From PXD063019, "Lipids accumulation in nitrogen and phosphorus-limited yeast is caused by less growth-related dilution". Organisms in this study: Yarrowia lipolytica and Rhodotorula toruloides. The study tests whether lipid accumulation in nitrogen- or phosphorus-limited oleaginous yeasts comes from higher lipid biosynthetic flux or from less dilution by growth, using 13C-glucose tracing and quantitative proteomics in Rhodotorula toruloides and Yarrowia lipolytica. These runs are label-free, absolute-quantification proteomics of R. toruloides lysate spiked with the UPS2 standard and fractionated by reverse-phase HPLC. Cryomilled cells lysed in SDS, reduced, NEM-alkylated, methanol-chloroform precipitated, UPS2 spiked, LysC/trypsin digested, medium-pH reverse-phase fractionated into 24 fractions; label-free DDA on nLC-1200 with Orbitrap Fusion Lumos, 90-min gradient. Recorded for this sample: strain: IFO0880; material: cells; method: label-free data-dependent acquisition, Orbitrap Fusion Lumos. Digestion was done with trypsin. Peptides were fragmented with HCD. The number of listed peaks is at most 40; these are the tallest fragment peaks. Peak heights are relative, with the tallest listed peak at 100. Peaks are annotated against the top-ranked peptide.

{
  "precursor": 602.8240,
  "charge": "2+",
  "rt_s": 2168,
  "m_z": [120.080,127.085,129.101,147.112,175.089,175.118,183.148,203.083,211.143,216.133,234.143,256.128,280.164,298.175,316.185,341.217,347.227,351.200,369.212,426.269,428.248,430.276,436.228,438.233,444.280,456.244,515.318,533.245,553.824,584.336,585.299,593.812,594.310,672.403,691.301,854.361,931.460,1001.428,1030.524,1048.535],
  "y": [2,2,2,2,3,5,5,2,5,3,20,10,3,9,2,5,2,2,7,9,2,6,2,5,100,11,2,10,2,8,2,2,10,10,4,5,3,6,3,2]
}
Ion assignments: y1 +R at 175.118; y6 at 672.403; y9 +FND at 1048.535; b4 at 533.245; b8 at 931.460; b9 +V at 1030.524; precursor-H2O++ at 593.812; precursor-NH3++ at 594.310; imm. F at 120.080
Matches:
  RFNDGEIVVR | highly likely, 90%
Modified residues: none
Calculated monoisotopic mass: 1203.6360 Da
Error: -2.1 ppm
Bond coverage: 4 of 9
Stretches of unproven order: F2-D4, G5-V8